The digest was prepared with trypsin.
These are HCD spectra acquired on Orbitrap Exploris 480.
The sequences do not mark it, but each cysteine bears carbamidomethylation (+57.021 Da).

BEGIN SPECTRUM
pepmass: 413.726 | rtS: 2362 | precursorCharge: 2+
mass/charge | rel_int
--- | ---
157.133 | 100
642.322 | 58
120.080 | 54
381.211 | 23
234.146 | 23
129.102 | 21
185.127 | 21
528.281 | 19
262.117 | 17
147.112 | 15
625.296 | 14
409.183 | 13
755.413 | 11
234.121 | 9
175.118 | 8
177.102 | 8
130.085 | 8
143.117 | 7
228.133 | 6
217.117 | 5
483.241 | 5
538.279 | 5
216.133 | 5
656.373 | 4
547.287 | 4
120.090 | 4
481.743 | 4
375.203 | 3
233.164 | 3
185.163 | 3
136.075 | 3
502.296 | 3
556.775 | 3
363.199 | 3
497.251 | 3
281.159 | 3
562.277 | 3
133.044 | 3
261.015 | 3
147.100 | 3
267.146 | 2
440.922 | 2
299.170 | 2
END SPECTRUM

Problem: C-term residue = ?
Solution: Lysine (K).

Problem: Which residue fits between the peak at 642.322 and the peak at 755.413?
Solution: The separation is 113.091, consistent with leucine or isoleucine (L/I) at residue mass 113.084.

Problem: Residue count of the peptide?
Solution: It has 7 residues.

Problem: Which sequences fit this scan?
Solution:
1. ALNFFSK [firm]

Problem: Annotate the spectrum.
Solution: 147.112 is y1 +K, 234.146 is y2 +S, 381.211 is y3 +F, 528.281 is y4 +F, 642.322 is y5 +N, 755.413 is y6 +L, 185.127 is b2 +AL, 299.170 is b3 +N, 129.102 is y1-H2O, 130.085 is y1-NH3, 216.133 is y2-H2O, 217.117 is y2-NH3, 363.199 is y3-H2O, 625.296 is y5-NH3, 281.159 is b3-H2O, 157.133 is a2, 228.133 is int LN, 234.121 is int NF-CO, 262.117 is int NF, 375.203 is int LNF, 409.183 is int NFF, 120.080 is Imm-F

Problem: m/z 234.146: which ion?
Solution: m/z 234.146 = y2; the last 2 residues (SK), charge 1+.

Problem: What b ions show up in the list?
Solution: b2 and b3.